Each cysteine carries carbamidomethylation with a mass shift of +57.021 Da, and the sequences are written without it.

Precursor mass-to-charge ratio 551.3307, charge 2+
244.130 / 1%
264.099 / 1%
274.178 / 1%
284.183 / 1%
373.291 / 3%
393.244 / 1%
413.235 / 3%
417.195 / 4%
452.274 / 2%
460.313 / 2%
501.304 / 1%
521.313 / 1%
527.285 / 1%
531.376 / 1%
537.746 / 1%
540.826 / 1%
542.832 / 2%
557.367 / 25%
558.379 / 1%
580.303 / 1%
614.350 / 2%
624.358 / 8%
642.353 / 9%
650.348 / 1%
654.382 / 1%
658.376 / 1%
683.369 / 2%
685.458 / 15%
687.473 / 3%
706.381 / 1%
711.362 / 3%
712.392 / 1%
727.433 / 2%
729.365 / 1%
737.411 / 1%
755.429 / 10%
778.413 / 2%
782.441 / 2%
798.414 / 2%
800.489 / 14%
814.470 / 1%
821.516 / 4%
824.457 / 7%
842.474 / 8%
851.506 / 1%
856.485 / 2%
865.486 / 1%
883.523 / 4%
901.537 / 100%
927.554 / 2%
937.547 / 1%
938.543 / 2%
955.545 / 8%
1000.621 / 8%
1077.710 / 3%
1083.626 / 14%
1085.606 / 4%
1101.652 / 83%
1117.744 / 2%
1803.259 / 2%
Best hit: TVTDKPSLIK
Certainty: 0.99
Other possibilities: n/a
Chemical formula: C49H88N12O16; Calculated mass: 1100.6441 Da; Error: +2.5 ppm; Intensity explained: 76%; Bond coverage: 9 of 9; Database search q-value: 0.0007; Residues the ladder does not order: none
What each peak is: {"901.537": "y8", "1101.652": "parent", "557.367": "y5", "685.458": "y6", "800.489": "y7", "642.353": "b6", "842.474": "b8", "955.545": "b9", "1000.621": "y9", "824.457": "b8-H2O", "883.523": "y8-H2O", "417.195": "b4", "711.362": "b7-H2O", "460.313": "y4", "927.554": "a9", "614.350": "a6", "814.470": "a8", "244.130": "int(DK)", "729.365": "b7", "527.285": "b5-H2O", "937.547": "b9-H2O", "274.178": "a3"}

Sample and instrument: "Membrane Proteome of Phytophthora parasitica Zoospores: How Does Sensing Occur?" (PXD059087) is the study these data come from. Source organism: Phytophthora nicotianae. Cleaved with trypsin. The mass spectrometer used for acquisition was timsTOF Pro.